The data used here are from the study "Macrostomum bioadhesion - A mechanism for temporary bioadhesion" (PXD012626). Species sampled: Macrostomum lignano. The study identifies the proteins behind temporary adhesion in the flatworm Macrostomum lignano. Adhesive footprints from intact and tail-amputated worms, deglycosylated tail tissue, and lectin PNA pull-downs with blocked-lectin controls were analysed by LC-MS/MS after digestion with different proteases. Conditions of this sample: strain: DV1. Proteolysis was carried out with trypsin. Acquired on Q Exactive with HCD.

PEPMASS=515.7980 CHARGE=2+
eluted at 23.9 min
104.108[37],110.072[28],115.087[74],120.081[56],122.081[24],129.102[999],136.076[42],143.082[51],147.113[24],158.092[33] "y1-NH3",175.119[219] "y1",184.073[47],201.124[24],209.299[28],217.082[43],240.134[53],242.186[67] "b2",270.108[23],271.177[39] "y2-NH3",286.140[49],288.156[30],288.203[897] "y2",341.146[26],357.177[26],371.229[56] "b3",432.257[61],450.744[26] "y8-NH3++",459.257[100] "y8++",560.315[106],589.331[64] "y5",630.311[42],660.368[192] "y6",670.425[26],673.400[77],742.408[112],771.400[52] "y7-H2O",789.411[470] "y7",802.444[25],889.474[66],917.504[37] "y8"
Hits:
- IKEASVDIR, 0.99
Modifications: none
Theoretical neutral mass: 1029.5819 Da
Intensity explained: 51%
Measured neutral mass: 1029.581 Da
Residues whose order the peaks leave open: S5-D7
Another precursor seems to contribute: AASEIQSAVR (2+), giving b2 at 143.082; y4 at 432.257; y5 at 560.315; y6 at 673.400; y7 at 802.444; y8 at 889.474